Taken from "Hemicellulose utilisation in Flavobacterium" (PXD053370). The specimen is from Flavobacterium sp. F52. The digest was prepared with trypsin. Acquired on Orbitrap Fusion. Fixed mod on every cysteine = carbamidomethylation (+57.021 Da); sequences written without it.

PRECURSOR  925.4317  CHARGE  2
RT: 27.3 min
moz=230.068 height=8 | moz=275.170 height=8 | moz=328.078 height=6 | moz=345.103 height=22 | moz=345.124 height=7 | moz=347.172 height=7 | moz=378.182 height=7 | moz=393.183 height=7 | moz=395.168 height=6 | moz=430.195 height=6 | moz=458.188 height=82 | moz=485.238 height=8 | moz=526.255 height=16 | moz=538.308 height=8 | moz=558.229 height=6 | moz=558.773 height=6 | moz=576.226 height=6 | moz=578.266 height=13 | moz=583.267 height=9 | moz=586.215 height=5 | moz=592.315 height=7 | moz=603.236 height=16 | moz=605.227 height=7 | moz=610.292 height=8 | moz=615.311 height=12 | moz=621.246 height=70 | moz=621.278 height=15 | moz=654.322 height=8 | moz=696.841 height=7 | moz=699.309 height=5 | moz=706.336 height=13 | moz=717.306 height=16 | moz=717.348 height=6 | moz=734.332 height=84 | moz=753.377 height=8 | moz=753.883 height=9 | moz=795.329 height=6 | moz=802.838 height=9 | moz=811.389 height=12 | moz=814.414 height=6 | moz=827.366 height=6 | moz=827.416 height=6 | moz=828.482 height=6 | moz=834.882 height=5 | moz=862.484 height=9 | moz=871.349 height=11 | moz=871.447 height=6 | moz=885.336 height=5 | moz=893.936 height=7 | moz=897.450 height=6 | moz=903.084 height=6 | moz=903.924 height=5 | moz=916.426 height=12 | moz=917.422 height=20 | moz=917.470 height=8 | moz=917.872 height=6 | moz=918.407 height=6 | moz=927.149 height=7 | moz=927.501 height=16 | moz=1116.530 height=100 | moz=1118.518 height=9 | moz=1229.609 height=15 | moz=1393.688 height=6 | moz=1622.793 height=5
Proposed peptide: NDDIYIPAHTN[+0.9840]GYEVK
Posterior probability: 0.75
Next best: something unlisted (prob. 0.25)
Observed mass: 1848.849 Da
Assigned peaks:
moz=230.068 height=8 id=unassigned | moz=275.170 height=8 id=unassigned | moz=328.078 height=6 id=b3-NH3 | moz=345.103 height=22 id=b3 | moz=345.124 height=7 id=unassigned | moz=347.172 height=7 id=unassigned | moz=378.182 height=7 id=unassigned | moz=393.183 height=7 id=unassigned | moz=395.168 height=6 id=unassigned | moz=430.195 height=6 id=a4 | moz=458.188 height=82 id=b4 | moz=485.238 height=8 id=unassigned | moz=526.255 height=16 id=unassigned | moz=538.308 height=8 id=unassigned | moz=558.229 height=6 id=unassigned | moz=558.773 height=6 id=y10²⁺ | moz=576.226 height=6 id=unassigned | moz=578.266 height=13 id=unassigned | moz=583.267 height=9 id=unassigned | moz=586.215 height=5 id=unassigned | moz=592.315 height=7 id=unassigned | moz=603.236 height=16 id=b5-H2O | moz=605.227 height=7 id=unassigned | moz=610.292 height=8 id=unassigned | moz=615.311 height=12 id=y11²⁺ | moz=621.246 height=70 id=b5 | moz=621.278 height=15 id=unassigned | moz=654.322 height=8 id=unassigned | moz=696.841 height=7 id=y12²⁺ | moz=699.309 height=5 id=unassigned | moz=706.336 height=13 id=a6 | moz=717.306 height=16 id=b6-NH3 | moz=717.348 height=6 id=unassigned | moz=734.332 height=84 id=b6 | moz=753.377 height=8 id=y13²⁺ | moz=753.883 height=9 id=y13²⁺ iso1 | moz=795.329 height=6 id=unassigned | moz=802.838 height=9 id=b14²⁺ | moz=811.389 height=12 id=y7 | moz=814.414 height=6 id=unassigned | moz=827.366 height=6 id=unassigned | moz=827.416 height=6 id=unassigned | moz=828.482 height=6 id=unassigned | moz=834.882 height=5 id=unassigned | moz=862.484 height=9 id=unassigned | moz=871.349 height=11 id=unassigned | moz=871.447 height=6 id=unassigned | moz=885.336 height=5 id=unassigned | moz=893.936 height=7 id=unassigned | moz=897.450 height=6 id=unassigned | moz=903.084 height=6 id=unassigned | moz=903.924 height=5 id=unassigned | moz=916.426 height=12 id=precursor-H2O²⁺ | moz=917.422 height=20 id=unassigned | moz=917.470 height=8 id=unassigned | moz=917.872 height=6 id=unassigned | moz=918.407 height=6 id=unassigned | moz=927.149 height=7 id=unassigned | moz=927.501 height=16 id=unassigned | moz=1116.530 height=100 id=y10 | moz=1118.518 height=9 id=unassigned | moz=1229.609 height=15 id=y11 | moz=1393.688 height=6 id=unassigned | moz=1622.793 height=5 id=unassigned